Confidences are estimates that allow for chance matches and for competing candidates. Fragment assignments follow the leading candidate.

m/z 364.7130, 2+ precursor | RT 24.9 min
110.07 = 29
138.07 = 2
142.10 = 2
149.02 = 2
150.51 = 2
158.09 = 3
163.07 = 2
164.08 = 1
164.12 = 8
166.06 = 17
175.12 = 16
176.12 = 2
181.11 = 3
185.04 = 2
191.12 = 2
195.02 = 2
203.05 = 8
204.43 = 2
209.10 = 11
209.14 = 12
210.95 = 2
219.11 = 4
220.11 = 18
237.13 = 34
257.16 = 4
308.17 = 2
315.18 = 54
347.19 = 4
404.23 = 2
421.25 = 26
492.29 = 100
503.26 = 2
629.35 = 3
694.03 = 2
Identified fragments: y1 = 175.12, y3 = 421.25, y4 = 492.29, y5 = 629.35, y5^2 = 315.18, b2 = 237.13, b3 = 308.17, y1-NH3 = 158.09, y2-NH3 = 257.16, y3-NH3 = 404.23, a2 = 209.14, internal HA-CO = 181.11, internal AF-CO = 191.12, internal HA = 209.10, internal AF = 219.11, Imm-H = 110.07
Suggested sequence: VHAFVR (confidence 0.90)
Mods: none
Formula: C34H53N11O7
Error: -2.1 ppm
Matched intensity: 80%

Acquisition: Taxon: Homo sapiens. Digestion: trypsin. How were the ions fragmented? By HCD.